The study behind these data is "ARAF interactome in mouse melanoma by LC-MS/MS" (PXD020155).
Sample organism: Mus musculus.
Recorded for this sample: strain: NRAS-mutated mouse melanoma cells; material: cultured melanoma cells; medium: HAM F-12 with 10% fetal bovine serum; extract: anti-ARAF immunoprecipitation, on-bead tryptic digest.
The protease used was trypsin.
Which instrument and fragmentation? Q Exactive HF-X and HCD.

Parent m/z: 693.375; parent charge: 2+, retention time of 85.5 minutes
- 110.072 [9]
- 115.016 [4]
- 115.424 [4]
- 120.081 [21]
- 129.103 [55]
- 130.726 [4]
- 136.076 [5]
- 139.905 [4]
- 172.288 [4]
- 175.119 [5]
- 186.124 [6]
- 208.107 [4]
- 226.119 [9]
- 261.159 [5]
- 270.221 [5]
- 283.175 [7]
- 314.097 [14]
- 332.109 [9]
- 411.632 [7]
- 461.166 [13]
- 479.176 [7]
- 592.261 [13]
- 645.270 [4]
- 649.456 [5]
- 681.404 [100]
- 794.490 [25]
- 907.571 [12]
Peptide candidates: {"DDTFLLPAPLQR": "high"}
Theoretical neutral mass: 1384.7351 Da | Explained intensity: 62% | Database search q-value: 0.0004 | From protein: TATA-box binding protein associated factor 4 (Taf4, E9QAP7) | Location: 826-837 | Species: Mus musculus | Measured neutral mass: 1384.735 Da | Order not fixed by the main ion series: D1-T3, P7-Q11
Labelled peaks:
- 110.072 [9] (none)
- 115.016 [4] (none)
- 115.424 [4] (none)
- 120.081 [21] (imm F)
- 129.103 [55] (none)
- 130.726 [4] (none)
- 136.076 [5] (none)
- 139.905 [4] (none)
- 172.288 [4] (none)
- 175.119 [5] (y1)
- 186.124 [6] (none)
- 208.107 [4] (none)
- 226.119 [9] (none)
- 261.159 [5] (internal FL)
- 270.221 [5] (none)
- 283.175 [7] (none)
- 314.097 [14] (b3-H2O)
- 332.109 [9] (b3)
- 411.632 [7] (none)
- 461.166 [13] (b4-H2O)
- 479.176 [7] (b4)
- 592.261 [13] (b5)
- 645.270 [4] (none)
- 649.456 [5] (none)
- 681.404 [100] (y6)
- 794.490 [25] (y7)
- 907.571 [12] (y8)